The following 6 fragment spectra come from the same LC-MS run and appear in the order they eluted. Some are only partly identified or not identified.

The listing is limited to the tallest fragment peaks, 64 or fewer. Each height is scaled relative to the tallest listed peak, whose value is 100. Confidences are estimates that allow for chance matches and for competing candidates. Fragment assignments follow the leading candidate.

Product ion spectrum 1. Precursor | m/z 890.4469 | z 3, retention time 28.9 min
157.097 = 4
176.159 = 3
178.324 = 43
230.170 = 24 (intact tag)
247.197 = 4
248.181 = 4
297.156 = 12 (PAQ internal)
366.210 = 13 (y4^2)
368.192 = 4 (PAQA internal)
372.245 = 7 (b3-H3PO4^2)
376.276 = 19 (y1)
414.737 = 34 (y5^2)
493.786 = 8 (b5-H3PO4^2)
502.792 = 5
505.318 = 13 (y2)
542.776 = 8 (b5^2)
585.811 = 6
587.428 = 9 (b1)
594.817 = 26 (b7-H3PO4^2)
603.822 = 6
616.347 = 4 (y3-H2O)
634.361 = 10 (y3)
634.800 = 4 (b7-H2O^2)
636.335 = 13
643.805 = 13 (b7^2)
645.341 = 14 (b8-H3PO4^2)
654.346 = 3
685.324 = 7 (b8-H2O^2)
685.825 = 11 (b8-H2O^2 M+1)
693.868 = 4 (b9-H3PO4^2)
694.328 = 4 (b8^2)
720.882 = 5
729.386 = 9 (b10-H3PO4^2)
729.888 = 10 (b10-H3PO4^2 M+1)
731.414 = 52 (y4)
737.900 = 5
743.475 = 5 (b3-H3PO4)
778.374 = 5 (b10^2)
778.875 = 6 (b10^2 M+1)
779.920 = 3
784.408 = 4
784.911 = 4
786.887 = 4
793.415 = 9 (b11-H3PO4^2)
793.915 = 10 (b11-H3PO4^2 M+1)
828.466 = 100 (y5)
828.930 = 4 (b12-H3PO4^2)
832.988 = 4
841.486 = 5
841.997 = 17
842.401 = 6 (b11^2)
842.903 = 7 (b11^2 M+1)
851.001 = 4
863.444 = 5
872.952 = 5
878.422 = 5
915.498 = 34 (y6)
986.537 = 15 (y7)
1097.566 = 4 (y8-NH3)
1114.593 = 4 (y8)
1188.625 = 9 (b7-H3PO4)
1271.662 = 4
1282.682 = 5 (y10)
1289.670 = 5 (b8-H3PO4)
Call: [TMT6plex]-K[TMT6plex]SS[Phospho]QDSDTPAQASPPEEK[TMT6plex]
Chance of being right: 75%
Lower-ranked matches: [TMT6plex]-K[TMT6plex]S[Phospho]SQDSDTPAQASPPEEK[TMT6plex] (25%)
The doubt is over which residue is modified.

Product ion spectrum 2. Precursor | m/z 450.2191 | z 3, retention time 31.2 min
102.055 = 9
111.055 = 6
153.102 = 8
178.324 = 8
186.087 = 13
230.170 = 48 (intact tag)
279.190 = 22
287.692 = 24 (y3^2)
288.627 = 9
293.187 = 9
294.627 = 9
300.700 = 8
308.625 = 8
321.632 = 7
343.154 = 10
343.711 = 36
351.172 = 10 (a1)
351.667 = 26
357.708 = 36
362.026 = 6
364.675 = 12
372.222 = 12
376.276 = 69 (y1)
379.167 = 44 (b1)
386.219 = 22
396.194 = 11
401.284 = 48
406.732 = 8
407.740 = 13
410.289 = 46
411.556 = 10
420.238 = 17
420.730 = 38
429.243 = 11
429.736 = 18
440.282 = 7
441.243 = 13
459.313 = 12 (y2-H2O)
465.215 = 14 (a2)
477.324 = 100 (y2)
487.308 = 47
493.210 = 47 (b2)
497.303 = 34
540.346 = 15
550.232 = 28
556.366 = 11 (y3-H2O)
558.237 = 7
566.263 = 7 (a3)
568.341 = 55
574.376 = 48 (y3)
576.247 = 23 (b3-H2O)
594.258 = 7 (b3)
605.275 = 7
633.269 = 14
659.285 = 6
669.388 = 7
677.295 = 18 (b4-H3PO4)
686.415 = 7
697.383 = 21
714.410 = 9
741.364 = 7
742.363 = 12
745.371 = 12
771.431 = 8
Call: [TMT6plex]-C[Methylthio]NTT[Phospho]PTK[TMT6plex]
Chance of being right: 85%
Lower-ranked matches: [TMT6plex]-C[Methylthio]NT[Phospho]TPTK[TMT6plex] (10%)
The doubt is over which residue is modified.

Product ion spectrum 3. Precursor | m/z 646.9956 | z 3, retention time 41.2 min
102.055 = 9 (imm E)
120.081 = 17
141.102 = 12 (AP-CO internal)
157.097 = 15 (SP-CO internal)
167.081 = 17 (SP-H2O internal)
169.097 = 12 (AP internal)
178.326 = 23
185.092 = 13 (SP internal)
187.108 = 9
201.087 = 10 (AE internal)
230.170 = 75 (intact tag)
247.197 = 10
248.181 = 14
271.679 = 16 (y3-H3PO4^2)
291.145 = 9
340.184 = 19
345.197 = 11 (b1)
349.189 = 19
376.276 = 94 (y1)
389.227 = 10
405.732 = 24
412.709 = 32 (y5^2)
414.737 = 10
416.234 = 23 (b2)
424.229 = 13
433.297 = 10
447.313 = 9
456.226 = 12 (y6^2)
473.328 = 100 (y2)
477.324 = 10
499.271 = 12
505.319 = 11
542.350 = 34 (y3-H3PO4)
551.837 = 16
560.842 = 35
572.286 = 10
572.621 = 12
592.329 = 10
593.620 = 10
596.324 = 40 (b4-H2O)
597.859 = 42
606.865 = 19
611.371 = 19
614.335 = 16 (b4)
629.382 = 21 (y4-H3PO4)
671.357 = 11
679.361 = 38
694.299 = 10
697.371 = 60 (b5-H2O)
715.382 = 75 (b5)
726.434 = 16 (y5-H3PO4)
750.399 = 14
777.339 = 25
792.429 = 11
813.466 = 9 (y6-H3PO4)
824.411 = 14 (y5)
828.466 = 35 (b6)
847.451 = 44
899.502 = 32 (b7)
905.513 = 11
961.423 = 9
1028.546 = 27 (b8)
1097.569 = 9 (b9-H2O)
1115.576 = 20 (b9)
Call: [TMT6plex]-DAPTTLAESPSS[Phospho]PK[TMT6plex]
Chance of being right: 90%

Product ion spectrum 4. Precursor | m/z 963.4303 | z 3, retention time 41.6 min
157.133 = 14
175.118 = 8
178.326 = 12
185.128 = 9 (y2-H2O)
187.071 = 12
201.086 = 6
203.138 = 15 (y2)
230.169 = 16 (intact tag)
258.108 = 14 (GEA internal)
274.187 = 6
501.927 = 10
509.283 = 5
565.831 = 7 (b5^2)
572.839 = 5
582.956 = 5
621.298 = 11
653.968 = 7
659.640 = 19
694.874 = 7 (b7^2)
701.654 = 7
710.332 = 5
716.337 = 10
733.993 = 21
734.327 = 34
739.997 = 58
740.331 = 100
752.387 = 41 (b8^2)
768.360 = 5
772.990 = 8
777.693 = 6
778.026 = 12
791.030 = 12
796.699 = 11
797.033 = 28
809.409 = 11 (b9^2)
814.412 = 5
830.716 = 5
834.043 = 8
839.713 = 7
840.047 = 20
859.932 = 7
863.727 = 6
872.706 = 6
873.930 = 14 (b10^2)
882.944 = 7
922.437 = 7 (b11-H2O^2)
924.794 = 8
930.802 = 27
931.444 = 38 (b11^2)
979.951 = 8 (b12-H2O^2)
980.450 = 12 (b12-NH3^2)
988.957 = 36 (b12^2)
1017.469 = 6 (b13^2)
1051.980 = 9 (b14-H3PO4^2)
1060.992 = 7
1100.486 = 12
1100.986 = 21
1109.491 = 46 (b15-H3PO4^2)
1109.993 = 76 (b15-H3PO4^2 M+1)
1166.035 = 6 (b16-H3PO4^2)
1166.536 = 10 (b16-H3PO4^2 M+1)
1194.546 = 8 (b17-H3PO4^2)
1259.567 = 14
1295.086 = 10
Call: [TMT6plex]-EK[TMT6plex]REEEEDNEDDGS[Phospho]DLGEALA
Chance of being right: 99%

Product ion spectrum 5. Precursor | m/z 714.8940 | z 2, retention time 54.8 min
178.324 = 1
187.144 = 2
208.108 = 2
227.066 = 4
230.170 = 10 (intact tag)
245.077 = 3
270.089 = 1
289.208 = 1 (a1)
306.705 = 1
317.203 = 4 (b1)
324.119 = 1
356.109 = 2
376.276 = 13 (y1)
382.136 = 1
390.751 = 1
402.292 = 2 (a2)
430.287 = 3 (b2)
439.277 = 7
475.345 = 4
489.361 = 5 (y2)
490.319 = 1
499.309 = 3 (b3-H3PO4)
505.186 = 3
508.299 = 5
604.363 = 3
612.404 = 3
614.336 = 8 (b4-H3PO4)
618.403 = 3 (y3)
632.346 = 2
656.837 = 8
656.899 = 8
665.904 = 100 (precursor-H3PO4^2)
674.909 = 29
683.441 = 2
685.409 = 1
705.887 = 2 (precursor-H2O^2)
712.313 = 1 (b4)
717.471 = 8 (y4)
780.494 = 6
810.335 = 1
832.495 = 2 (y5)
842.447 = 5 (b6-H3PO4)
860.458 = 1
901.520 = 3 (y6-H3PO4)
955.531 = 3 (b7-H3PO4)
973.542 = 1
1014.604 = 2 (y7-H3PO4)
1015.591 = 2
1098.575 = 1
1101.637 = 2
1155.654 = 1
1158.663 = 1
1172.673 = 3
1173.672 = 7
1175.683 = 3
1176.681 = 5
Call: [TMT6plex]-SLS[Phospho]DVEIK[TMT6plex]
Chance of being right: 99%

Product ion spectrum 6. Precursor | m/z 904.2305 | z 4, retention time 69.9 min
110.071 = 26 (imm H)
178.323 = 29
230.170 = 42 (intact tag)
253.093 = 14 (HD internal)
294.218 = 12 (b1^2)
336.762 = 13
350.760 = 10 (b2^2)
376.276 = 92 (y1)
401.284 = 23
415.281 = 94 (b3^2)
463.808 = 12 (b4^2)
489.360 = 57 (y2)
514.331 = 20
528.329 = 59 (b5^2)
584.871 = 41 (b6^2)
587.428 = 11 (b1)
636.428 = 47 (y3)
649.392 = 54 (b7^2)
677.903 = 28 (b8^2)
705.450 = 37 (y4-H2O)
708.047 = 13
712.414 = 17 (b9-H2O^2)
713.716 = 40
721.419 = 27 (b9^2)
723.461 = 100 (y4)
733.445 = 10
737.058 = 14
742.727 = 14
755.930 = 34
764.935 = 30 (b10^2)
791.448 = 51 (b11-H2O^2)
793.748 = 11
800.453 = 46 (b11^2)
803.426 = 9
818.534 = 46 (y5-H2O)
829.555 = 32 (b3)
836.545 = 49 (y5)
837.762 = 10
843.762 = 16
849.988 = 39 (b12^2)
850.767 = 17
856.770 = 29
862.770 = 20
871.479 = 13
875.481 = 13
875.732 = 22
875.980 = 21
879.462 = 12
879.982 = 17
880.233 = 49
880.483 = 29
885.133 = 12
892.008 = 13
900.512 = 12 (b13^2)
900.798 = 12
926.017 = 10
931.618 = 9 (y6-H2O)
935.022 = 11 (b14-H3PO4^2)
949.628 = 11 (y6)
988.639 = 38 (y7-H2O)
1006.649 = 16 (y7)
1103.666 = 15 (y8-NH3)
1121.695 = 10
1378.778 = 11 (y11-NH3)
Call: [TMT6plex]-K[TMT6plex]IEPELEGSSAVTS[Phospho]HDSSTNGLISFIK[TMT6plex]
Chance of being right: 40%
Lower-ranked matches: [TMT6plex]-K[TMT6plex]IEPELEGSSAVTSHDS[Phospho]STNGLISFIK[TMT6plex] (30%); [TMT6plex]-K[TMT6plex]IEPELEGSSAVTSHDSS[Phospho]TNGLISFIK[TMT6plex] (15%); [TMT6plex]-K[TMT6plex]IEPELEGSSAVTSHDSST[Phospho]NGLISFIK[TMT6plex] (5%)
The doubt is over which residue is modified.

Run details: Taxon: Mus musculus. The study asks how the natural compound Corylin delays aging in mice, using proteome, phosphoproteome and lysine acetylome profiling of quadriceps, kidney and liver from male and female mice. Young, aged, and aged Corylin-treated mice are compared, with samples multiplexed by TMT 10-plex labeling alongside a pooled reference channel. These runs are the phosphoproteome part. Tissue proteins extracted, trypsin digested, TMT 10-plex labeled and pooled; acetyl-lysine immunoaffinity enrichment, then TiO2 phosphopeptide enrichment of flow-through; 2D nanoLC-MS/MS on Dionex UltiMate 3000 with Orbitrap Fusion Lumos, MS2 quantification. Recorded for this sample: strain: C57BL/6J; material: quadriceps muscle; extract: TiO2 phosphopeptide enrichment (acetyl-lysine flow-through); sex: male; mixed groups: young, aged, aged + Corylin, pooled reference. Proteins were cut into peptides with trypsin. The mass spectrometer used for acquisition was Orbitrap Fusion Lumos.